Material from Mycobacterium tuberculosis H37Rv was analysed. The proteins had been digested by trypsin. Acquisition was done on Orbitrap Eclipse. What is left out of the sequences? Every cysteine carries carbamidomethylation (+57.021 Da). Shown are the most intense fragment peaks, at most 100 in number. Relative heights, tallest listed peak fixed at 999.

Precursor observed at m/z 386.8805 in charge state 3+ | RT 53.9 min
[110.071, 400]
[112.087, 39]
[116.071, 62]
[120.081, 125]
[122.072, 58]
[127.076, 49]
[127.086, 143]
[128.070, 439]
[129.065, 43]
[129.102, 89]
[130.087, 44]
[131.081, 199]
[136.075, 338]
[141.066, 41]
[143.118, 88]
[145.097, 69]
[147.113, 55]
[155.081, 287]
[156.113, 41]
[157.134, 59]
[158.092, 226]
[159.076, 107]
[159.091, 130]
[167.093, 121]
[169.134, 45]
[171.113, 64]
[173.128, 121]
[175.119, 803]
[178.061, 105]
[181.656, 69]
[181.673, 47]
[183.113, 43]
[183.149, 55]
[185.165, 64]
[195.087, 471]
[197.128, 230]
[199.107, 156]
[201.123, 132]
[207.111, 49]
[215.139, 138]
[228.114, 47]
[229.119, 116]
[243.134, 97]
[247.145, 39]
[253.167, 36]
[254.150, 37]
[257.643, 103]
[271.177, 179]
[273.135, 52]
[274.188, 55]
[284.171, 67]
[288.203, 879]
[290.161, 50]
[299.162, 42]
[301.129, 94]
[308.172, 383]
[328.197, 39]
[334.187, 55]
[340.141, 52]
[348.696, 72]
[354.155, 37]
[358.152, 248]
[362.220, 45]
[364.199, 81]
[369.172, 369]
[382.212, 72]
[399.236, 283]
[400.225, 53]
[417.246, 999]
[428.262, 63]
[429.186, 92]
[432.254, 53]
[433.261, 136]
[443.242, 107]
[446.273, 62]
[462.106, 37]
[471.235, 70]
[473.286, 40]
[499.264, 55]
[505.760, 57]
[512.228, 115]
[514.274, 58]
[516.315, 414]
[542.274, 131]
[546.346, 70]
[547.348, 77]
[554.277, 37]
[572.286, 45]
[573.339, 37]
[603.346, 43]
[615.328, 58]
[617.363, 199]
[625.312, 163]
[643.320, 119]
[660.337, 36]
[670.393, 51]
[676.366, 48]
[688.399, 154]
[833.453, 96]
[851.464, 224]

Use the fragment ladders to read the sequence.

Precursor m/z 386.8805 at 3+ works out to 1157.620 Da neutral mass.

The y series is read from the C-terminus and starts from water plus a proton (19.018):
y1 175.119: +156.101 = R
y2 288.203: +113.084 = L/I
y3 417.246: +129.043 = E
y4 516.315: +99.069 = V
y5 617.363: +101.048 = T
y6 688.399: +71.036 = A
y7 851.464: +163.065 = Y
What is left from the last y ion to MH+: 307.16 = a gap that this step does not resolve

In the b series, reading runs from the N-terminus and begins at a proton (1.007):
b2 171.113: +170.106 = a gap that could be A + V, or G + L/I
b3 308.172: +137.059 = H
b4 471.235: +163.063 = Y
b5 542.274: +71.039 = A
b6 643.320: +101.046 = T

Reading, N- to C-terminus: {170.106}HYATVELR (unresolved stretches are given as masses). L stands for leucine or isoleucine, which have the same mass.

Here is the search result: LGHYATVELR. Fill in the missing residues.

Gap 170.106 -> LG (170.106)
The whole peptide comes to 1157.619 Da, against 1157.620 measured.

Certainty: 0.99
Fragment annotation:
110.07,Imm-H
112.09,Imm-R-17
136.08,Imm-Y
143.12,a2
158.09,y1-17
167.09,int. GH-28
171.11,b2
173.13,int. TV-28
175.12,y1
183.11,int. TV-18
195.09,int. GH
201.12,int. TV
215.14,int. EL-28
229.12,int. VE
243.13,int. EL
271.18,y2-17
273.14,int. HY-28
288.20,y2
290.16,b3-18
301.13,int. HY
308.17,b3
358.15,int. GHY
399.24,y3-18
417.25,y3
429.19,int. GHYA
443.24,a4
471.24,b4
514.27,y9-18(2+)
516.32,y4
542.27,b5
615.33,a6
617.36,y5
625.31,b6-18
643.32,b6
670.39,y6-18
688.40,y6
833.45,y7-18
851.46,y7